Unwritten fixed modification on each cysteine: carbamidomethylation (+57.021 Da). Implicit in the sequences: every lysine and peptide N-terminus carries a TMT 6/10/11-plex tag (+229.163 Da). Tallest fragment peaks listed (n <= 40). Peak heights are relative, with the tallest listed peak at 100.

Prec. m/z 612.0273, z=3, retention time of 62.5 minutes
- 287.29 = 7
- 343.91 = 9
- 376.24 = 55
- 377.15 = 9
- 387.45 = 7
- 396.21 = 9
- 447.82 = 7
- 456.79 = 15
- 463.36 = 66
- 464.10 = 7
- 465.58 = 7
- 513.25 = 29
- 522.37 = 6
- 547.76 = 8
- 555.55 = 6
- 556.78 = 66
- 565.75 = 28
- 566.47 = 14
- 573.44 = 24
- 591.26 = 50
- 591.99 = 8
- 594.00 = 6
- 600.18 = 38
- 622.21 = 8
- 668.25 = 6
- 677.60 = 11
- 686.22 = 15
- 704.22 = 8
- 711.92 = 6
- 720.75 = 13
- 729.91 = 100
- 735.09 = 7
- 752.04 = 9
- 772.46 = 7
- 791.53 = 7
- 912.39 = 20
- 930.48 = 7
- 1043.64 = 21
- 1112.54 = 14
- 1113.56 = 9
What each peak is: y1 (376.24), y1 isotope (377.15), y5 2+ (396.21), b7-H2O 2+ (456.79), y2 (463.36), b8-H2O 2+ (513.25), b8 2+ (522.37), b9-H2O 2+ (556.78), b9 2+ (565.75), y3-H2O (573.44), y3 (591.26), b11-H2O 2+ (677.60), b12 2+ (729.91), y5 (791.53), b7 (930.48), b8 (1043.64), b9-H2O (1112.54), b9-H2O isotope (1113.56)
Potential peptides:
1. IQGLDSSLSLQSK, confident, 99%
Modifications: only the fixed ones
Calculated mass: 1833.0613 Da
Backbone bonds with an ion: 6 of 12
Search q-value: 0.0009
Protein match: Intermembrane lipid transfer protein VPS13C (Vps13c, Q8BX70)
Neutral mass: 1833.060 Da

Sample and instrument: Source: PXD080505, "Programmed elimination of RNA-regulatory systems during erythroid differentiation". Species in the dataset: Homo sapiens and Mus musculus. Conditions of this sample: material: sorted blood reticulocytes; method: TMT multiplexed, SPS-MS3 with FAIMS; fraction: BPRP fraction 12. The protein sample was treated with trypsin for digestion. Fragment ions were generated by CID. Fragment m/z values are accurate only to about 0.5.